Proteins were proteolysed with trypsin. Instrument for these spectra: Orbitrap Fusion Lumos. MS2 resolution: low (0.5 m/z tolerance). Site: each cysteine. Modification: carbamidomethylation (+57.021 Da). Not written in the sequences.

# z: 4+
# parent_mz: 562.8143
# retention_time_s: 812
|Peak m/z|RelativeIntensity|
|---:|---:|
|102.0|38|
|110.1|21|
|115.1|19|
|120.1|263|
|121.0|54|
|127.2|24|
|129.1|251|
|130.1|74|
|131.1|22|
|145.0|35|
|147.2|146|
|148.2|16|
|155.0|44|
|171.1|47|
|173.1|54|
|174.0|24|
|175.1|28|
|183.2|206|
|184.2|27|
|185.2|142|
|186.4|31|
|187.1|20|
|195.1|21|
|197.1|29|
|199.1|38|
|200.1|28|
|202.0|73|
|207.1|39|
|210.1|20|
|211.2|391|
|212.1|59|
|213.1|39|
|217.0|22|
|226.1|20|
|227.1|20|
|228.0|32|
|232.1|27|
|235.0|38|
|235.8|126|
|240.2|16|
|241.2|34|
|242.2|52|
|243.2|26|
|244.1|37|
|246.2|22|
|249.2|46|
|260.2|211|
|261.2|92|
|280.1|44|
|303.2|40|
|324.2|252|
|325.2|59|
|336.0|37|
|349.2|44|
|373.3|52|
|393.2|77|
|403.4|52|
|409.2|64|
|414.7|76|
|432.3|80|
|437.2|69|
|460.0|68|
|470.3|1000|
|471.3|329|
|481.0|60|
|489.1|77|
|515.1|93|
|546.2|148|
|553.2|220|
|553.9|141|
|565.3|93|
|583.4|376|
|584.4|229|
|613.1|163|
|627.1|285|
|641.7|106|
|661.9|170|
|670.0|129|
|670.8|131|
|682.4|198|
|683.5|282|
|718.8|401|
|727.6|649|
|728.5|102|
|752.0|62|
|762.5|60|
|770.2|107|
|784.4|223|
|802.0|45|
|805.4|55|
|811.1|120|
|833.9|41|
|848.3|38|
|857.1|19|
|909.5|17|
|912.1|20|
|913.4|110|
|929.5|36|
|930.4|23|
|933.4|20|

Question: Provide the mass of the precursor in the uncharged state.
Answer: Using (m/z − 1.00728) × 4, the mass is 2247.228 Da.

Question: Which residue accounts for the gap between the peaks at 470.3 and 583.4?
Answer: The peaks are 113.1 apart, matching leucine or isoleucine (L/I) with residue mass 113.1.

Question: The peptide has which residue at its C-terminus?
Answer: Residue: lysine (K).

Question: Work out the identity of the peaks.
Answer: 147.2 = y1 +K; 260.2 = y2 +I; 373.3 = y3 +L; 470.3 = y4 +P; 235.8 = y4²⁺; 583.4 = y5 +I; 682.4 = y6 +V; 173.1 = b2 +AT; 553.2 = b9²⁺; 627.1 = b10²⁺ +F; 727.6 = b12²⁺ +SN; 784.4 = b13²⁺ +I; 129.1 = y1-H2O; 242.2 = y2-H2O; 718.8 = b12-H2O²⁺ or b12-NH3²⁺; 120.1 = imm. F; 471.3 = y4 13C

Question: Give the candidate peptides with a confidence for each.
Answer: ATKEDRFQEFSNIVIPLIK
How sure: firm, 99%
Other possibilities: none close